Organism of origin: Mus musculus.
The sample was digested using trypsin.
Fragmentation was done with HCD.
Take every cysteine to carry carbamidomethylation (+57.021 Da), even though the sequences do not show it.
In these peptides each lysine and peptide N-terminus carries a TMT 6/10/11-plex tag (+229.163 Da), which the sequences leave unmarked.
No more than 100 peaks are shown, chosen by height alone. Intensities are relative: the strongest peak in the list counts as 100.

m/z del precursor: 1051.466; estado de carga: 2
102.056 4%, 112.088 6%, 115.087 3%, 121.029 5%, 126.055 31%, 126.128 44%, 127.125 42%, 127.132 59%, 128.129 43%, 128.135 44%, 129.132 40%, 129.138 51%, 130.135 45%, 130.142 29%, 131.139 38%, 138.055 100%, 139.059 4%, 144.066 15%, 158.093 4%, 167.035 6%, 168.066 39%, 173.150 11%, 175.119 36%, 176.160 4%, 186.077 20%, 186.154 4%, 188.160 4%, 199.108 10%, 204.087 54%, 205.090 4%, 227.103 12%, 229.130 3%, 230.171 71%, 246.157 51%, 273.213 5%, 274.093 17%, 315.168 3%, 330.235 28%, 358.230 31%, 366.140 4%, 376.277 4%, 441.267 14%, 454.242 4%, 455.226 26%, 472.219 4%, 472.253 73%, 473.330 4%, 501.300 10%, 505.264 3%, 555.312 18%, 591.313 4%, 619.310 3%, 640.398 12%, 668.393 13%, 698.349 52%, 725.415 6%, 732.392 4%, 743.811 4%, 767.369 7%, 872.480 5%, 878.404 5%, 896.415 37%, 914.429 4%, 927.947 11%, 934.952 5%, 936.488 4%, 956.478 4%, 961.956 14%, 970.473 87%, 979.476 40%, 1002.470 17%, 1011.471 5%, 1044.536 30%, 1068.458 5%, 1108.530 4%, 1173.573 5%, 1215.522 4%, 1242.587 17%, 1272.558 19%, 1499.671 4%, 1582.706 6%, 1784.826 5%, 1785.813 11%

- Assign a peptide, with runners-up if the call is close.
  QM[+15.9949]NLGFGDES[+79.9663]PEPEAR (confidence 0.99)

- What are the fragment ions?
  102.056  Imm-E
112.088  Imm-R-NH3
126.128  reporter ion
127.125  reporter ion
127.132  reporter ion
128.129  reporter ion
128.135  reporter ion
129.132  reporter ion
129.138  reporter ion
130.135  reporter ion
130.142  reporter ion
131.139  reporter ion
158.093  y1-NH3
175.119  y1
229.130  y2-NH3
230.171  tag ion
246.157  y2
330.235  a1
358.230  b1
441.267  b2-CH4SO
454.242  y4-H2O
455.226  y4-NH3
472.253  y4
505.264  b2
555.312  b3-CH4SO
591.313  a3
619.310  b3
668.393  b4-CH4SO
698.349  y6
725.415  b5-CH4SO
732.392  b4
767.369  y7-H3PO4
872.480  b6-CH4SO
896.415  y8-H3PO4
936.488  b6
1002.470  precursor-H3PO4^2
1044.536  b8-CH4SO
1068.458  y10-H3PO4
1108.530  b8
1173.573  b9-CH4SO
1215.522  y11-H3PO4
1272.558  y12-H3PO4
1499.671  y14-H3PO4

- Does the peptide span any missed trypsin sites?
  There are none.

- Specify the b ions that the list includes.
  b1, b2, b3, b4, b6 and b8.

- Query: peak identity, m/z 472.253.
  At m/z 472.253: y4, corresponding to the last 4 residues (PEAR), charge 1+.